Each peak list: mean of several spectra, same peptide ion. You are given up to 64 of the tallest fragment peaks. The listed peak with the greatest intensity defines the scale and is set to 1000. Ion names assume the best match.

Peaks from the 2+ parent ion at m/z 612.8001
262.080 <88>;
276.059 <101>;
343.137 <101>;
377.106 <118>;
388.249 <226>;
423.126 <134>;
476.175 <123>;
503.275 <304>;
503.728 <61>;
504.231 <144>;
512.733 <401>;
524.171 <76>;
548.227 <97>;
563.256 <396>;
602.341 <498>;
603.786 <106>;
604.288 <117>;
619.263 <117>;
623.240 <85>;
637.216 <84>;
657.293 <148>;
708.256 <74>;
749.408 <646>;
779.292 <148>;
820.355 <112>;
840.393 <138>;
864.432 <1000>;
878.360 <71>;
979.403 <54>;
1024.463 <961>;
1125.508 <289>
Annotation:
388.249 → y4
503.275 → y5 +D
602.341 → y6 +V
749.408 → y7 +F
864.432 → y8 +D
1024.463 → y9 +C[Carbamidomethyl]
512.733 → y9²⁺
1125.508 → y10 +T
563.256 → y10²⁺
476.175 → b4
623.240 → b5 +F
979.403 → b9
503.728 → y9-H2O²⁺
343.137 → b3-H2O
603.786 → parent-H2O²⁺
262.080 → int(TC[Carbamidomethyl])
276.059 → int(C[Carbamidomethyl]D)
377.106 → int(TC[Carbamidomethyl]D)
423.126 → int(C[Carbamidomethyl]DF)
524.171 → int(TC[Carbamidomethyl]DF)
604.288 → parent-H2O²⁺ iso1
Assignment: VTC[Carbamidomethyl]DFVDAAVK, 99%
PTMs: carbamidomethylation on C3
Bonds covered: 8 of 10
Stretches of unproven order: V10-K11

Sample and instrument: The material is from Zea mays. These are CID spectra.